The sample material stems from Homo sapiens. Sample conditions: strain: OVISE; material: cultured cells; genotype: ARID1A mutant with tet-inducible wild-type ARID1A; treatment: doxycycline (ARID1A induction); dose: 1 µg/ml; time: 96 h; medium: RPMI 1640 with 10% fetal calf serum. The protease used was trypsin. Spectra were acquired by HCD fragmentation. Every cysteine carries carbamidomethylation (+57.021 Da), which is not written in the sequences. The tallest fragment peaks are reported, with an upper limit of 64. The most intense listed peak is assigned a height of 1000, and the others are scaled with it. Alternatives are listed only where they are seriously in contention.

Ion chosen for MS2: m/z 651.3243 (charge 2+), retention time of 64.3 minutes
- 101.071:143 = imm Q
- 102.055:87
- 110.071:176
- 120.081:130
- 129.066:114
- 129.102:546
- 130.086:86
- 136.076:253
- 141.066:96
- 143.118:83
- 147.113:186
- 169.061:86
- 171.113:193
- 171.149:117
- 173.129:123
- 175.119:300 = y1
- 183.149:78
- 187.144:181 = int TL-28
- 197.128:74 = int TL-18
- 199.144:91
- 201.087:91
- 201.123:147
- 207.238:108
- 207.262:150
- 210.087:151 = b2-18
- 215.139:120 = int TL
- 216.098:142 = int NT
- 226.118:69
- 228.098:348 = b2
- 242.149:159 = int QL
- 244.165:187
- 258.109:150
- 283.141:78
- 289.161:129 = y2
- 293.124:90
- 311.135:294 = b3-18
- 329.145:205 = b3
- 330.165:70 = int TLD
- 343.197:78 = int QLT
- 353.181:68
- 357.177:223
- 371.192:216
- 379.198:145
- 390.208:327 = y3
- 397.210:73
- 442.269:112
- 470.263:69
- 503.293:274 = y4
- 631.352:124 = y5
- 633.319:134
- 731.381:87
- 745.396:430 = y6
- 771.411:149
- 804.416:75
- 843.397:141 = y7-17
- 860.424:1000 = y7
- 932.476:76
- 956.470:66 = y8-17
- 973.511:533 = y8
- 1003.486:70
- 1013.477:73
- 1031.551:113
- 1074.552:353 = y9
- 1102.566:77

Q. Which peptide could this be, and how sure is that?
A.
* (+42.01)-ANTLDNQLTNR [very strong]